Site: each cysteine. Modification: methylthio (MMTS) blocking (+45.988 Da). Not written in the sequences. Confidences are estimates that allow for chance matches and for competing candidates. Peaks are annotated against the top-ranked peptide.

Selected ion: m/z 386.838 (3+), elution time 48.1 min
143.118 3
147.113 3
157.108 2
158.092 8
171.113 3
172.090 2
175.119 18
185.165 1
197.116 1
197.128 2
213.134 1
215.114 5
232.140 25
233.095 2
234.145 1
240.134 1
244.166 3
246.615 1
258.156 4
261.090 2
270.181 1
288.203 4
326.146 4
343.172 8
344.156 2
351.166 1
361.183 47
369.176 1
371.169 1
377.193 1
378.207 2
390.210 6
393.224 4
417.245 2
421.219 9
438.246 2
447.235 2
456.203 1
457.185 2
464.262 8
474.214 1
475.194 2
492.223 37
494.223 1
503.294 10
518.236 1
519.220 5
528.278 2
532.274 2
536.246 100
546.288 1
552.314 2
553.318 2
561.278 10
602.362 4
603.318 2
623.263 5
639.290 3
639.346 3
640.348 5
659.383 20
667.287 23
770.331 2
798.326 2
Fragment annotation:
157.108,y1-18
158.092,y1-17
172.090,y3-18^2
175.119,y1
215.114,y2-17
232.140,y2
233.095,internal-ME-28
246.615,y4^2
258.156,b2
261.090,internal-ME
343.172,y3-18
344.156,y3-17
361.183,y3
393.224,a3
421.219,b3
474.214,y4-18
475.194,y4-17
492.223,y4
518.236,b4-18
519.220,b4-17
536.246,b4
623.263,y5
639.290,a5
667.287,b5
770.331,a6
798.326,b6
Peptide candidates:
1. RTYDMMEGR [0.99]
Modifications: none | Elemental formula: C46H75N15O16S2 | Intensity explained: 72% | Bonds covered: 7 of 8 | Protein match: Nuclear receptor corepressor 2 (Ncor2, Q9WU42) | Residues: 1278-1286 | Organism: Mus musculus | Measured neutral mass: 1157.492 Da | Stretches of unproven order: R1-T2

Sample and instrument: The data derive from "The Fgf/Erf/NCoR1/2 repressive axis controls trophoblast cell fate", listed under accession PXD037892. The sample is from Mus musculus. Sample conditions: strain: TSGFP trophoblast stem cell line; material: trophoblast stem cells; genotype: Tbl1x-3xFlag overexpression; treatment: PD0325901; dose: 3 µM; extract: anti-FLAG co-immunoprecipitation of nuclear extract, on-bead digest; method: Orbitrap Fusion Lumos. Digestion of the proteins employed trypsin. Acquired with HCD fragmentation.